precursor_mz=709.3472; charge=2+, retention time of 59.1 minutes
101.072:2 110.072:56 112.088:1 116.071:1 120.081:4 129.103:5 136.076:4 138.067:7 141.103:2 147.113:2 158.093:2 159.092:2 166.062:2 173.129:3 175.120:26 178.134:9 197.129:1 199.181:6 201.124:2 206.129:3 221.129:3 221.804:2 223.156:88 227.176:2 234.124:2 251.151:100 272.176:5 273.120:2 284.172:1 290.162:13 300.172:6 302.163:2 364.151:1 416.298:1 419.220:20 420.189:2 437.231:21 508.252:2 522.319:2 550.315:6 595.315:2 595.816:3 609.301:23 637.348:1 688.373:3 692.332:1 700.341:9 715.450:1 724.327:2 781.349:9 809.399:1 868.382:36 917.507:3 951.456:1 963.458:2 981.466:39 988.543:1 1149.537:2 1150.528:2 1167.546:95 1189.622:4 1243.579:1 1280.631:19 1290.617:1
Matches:
  HLWISGDTAFDR (0.99)
Modifications: none
Theoretical neutral mass: 1416.6786 Da
Error: +0.9 ppm
Share of listed intensity explained: 81%
Taxon: Homo sapiens
Observed mass: 1416.680 Da
Residues whose order the peaks leave open: A9-D11
Peaks accounted for: immonium H at 110.072; immonium R-NH3 at 112.088; immonium F at 120.081; y(1)-NH3 at 158.093; immonium W at 159.092; int(IS-CO) at 173.129; y(1) at 175.120; int(IS) at 201.124; a(2) at 223.156; b(2) at 251.151; int(LW-CO) at 272.176; y(2)-NH3 at 273.120; int(LW) at 300.172; b(3)-H2O at 419.220; y(3)-NH3 at 420.189; b(3) at 437.231; y(4) at 508.252; a(4) at 522.319; b(4) at 550.315; y(5) at 609.301; b(5) at 637.348; precursor-H2O++ at 700.341; y(6) at 724.327; y(7) at 781.349; b(7) at 809.399; y(8) at 868.382; y(10)-H2O at 1149.537; y(10)-NH3 at 1150.528; y(10) at 1167.546; b(11) at 1243.579; y(11) at 1280.631

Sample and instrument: Sample: Homo sapiens. Sample details: material: bladder tissue; method: LC-MS/MS, Q Exactive HF. The proteins underwent trypsin digestion. Acquired with HCD fragmentation.